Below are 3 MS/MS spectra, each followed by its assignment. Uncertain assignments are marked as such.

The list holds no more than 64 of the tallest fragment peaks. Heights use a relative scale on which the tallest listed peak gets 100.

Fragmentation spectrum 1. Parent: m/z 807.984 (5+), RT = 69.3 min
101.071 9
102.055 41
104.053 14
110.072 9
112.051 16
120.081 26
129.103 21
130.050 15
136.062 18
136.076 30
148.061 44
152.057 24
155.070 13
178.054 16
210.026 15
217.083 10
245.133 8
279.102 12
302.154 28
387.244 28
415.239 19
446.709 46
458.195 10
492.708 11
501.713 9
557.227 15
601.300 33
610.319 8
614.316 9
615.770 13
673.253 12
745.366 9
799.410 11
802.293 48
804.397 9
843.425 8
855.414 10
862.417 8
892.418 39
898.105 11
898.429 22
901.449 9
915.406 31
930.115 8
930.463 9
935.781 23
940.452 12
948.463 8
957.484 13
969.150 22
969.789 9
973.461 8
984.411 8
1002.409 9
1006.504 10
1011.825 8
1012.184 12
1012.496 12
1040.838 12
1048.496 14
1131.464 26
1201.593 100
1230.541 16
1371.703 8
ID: HSGFEDELSEVLENQSSQAELKEAVEEPSSKDVMEK isolated at M+1 (45%); else HSGFEDELSEVLEN[Deamidated]QSSQAELKEAVEEPSSKDVMEK (10%)
The 1 Da shift has two readings: isotope or deamidation.
Precursor neutral mass: 4034.884 Da (M+1 peak)
Assignments for the leading candidate:
- 745.366: y20^3+
- 898.105: y24^3+
- 935.781: y25^3+
- 1011.825: y27^3+
- 1040.838: y28^3+
- 673.253: b6
- 802.293: b7
- 458.195: b8^2+
- 1002.409: b9
- 501.713: b9^2+
- 1131.464: b10
- 1230.541: b11
- 615.770: b11^2+
- 129.103: y1-18
- 901.449: y16-17^2+
- 984.411: b9-18
- 492.708: b9-18^2+
- 557.227: b10-18^2+
- 614.316: internal PSSKDV
- 101.071: Q immonium
- 102.055: E immonium
- 104.053: M immonium
- 110.072: H immonium
- 120.081: F immonium

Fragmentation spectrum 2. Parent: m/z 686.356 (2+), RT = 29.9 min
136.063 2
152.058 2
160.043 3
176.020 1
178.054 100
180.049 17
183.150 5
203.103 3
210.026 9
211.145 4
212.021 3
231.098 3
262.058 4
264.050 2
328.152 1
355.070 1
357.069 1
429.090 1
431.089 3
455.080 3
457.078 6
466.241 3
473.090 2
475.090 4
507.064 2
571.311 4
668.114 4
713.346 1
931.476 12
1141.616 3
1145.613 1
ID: TEPLPEKTQESL (60%)
Precursor neutral mass: 1370.697 Da
Assignments:
- 931.476: y8
- 466.241: y8^2+
- 1141.616: y10
- 571.311: y10^2+
- 231.098: b2
- 328.152: b3
- 203.103: a2

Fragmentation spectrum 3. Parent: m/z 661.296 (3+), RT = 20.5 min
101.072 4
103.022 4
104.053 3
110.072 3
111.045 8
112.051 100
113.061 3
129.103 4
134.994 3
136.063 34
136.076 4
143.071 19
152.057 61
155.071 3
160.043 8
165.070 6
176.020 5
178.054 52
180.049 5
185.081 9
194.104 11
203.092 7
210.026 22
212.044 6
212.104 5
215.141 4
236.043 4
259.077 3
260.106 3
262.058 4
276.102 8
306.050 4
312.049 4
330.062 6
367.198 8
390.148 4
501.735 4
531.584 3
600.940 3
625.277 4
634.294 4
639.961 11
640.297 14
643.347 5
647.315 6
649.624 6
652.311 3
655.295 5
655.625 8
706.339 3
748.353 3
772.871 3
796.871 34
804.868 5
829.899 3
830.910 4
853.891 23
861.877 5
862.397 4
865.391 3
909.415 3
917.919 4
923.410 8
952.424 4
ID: M[Oxidation]QNPYSRHSSMPRPDY (90%)
Protein match: Mucin-13 (MUC13, Q9H3R2) | Precursor neutral mass: 1980.866 Da | Termini: one end was not made by the enzyme | Order not shown by the fragments: Y5-H8, S10-M11, P12-Y16
Assignments:
- 647.315: y5
- 865.391: y7
- 952.424: y8
- 748.353: y12^2+
- 796.871: y13^2+
- 531.584: y13^3+
- 853.891: y14^2+
- 917.919: y15^2+
- 276.102: b2
- 390.148: b3
- 909.415: y15-17^2+
- 212.104: b2-64
- 259.077: b2-17
- 639.961: precursor-64^3+
- 655.295: precursor-18^3+
- 655.625: precursor-17^3+
- 101.072: Q immonium
- 104.053: M immonium
- 110.072: H immonium
- 136.076: Y immonium
- 640.297: precursor-64^3+ M+1

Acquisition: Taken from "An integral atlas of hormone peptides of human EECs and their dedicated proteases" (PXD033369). The sample was prepared from Homo sapiens. Recorded for this sample: genotype: PCSK2 knockout. The enzyme used for digestion was trypsin. MS/MS acquired on Orbitrap Exploris 480.